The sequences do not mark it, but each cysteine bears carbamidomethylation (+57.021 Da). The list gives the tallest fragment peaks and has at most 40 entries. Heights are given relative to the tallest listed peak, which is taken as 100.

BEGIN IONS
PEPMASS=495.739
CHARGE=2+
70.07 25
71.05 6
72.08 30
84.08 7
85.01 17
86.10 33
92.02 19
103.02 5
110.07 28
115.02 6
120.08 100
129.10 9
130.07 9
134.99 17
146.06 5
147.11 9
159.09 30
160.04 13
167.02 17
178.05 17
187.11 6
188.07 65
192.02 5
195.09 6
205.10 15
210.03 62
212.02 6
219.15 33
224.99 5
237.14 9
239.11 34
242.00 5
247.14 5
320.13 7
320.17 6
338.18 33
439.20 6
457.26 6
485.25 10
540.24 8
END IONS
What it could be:
* FVTHVSDW (more likely than not)
Observed mass: 989.463 Da
Fragment matches: imm. F (120.08), int(VTH) (338.18), a2 (219.15), imm. W (159.09), imm. V (72.08), imm. H (110.07), y1 (205.10), b4 (485.25), y2 (320.13), a4 (457.26), int(HVSD) (439.20), int(VTH-H2O) (320.17), b2 (247.14)

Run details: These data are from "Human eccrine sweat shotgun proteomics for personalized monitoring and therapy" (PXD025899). The biological material was derived from Homo sapiens. Sample details: material: eccrine sweat; clinical group: healthy. Protein cleavage by trypsin. Data were collected on Q Exactive Plus. Note that fragments of known charge are reported as if singly charged.